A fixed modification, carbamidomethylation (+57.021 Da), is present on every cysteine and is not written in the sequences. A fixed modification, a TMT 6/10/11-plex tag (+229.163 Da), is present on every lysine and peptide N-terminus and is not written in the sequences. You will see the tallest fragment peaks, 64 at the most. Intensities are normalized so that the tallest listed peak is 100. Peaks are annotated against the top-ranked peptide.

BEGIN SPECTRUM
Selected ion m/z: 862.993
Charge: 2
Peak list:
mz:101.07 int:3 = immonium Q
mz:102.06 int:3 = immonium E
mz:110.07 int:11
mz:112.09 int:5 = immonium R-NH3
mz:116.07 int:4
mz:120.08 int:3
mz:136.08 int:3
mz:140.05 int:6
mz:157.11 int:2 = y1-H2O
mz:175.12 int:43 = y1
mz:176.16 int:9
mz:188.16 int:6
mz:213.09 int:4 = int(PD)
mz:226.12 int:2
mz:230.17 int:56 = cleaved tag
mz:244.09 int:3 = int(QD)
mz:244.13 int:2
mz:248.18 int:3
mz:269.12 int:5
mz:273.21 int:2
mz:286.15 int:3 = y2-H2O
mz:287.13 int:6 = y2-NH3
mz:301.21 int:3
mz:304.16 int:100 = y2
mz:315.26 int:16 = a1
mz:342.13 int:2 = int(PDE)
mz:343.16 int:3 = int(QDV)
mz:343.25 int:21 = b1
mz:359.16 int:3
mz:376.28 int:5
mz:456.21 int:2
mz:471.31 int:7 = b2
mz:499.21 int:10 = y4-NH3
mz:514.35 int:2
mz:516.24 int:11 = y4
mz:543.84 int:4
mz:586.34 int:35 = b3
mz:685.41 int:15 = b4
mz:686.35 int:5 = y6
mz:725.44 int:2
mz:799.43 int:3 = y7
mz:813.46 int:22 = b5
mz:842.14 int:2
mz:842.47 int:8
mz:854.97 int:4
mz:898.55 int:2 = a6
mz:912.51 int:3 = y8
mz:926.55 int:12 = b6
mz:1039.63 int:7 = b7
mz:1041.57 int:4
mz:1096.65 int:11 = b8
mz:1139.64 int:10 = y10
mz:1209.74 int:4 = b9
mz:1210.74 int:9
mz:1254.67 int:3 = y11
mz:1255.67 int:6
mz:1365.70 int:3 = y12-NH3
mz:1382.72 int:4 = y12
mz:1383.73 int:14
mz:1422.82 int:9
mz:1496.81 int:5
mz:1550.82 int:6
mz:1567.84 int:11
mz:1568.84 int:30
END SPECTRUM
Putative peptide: IQDVQIIGIPDER [very strong, 99%]
Monoisotopic mass: 1723.9671 Da
Matched intensity: 70%
Cleavages seen: 11 of 12
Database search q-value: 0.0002
Species: Nematostella vectensis
Measured neutral mass: 1723.971 Da

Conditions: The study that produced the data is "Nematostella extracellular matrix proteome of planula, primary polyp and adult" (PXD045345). organism=Nematostella vectensis. Experimental condition: material: decellularized mesoglea (extracellular matrix). The protease here was trypsin. MS used: Q Exactive.